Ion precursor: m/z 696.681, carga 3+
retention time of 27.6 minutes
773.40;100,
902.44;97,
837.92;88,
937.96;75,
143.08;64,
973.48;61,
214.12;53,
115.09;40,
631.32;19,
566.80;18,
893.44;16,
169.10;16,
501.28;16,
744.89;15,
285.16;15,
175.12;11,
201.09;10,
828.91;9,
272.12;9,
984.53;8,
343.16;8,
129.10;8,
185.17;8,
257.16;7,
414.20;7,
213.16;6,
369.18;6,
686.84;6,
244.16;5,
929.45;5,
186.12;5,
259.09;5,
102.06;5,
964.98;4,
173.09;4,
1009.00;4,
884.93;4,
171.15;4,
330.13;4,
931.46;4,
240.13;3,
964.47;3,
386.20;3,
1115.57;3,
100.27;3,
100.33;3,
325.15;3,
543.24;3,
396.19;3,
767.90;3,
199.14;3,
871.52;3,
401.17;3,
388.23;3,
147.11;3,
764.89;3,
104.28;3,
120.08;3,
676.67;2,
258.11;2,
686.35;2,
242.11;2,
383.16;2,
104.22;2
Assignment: AAAAEEGVQEMPERVMTIR (confident, 99%)
Mods: none
Bond coverage: 12 of 18
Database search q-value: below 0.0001
Explained peaks:
773.40 y13++
902.44 y15++
837.92 y14++
937.96 y16++
143.08 b2
973.48 y17++
214.12 b3
115.09 a2
631.32 y10++
566.80 y9++
893.44 y15-H2O++
501.28 y8++
744.89 y12++
285.16 b4
175.12 y1
201.09 int AE
828.91 y14-H2O++
272.12 int AAE
984.53 y8-NH3
343.16 int AAAE
257.16 a4
414.20 b5
686.84 y11-NH3++
929.45 y16-NH3++
186.12 a3
259.09 int EE
102.06 imm. E
964.98 y17-H2O++ 13C
173.09 int AE-CO
1009.00 y18++
330.13 int AEE
964.47 y17-H2O++
386.20 a5
1115.57 y9-NH3
543.24 b6
396.19 b5-H2O
401.17 int AAEE
388.23 y6++
764.89 y13-NH3++
258.11 int QE
686.35 y11-H2O++

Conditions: Sample from Akkermansia muciniphila ATCC BAA-835. Sample details: strain: MucT (ATCC BAA-835); material: cells; medium: basal medium; treatment: vehicle control; time: 12 h. Proteolysis was carried out with trypsin. Acquisition details: instrument Orbitrap Exploris 480, fragmentation HCD.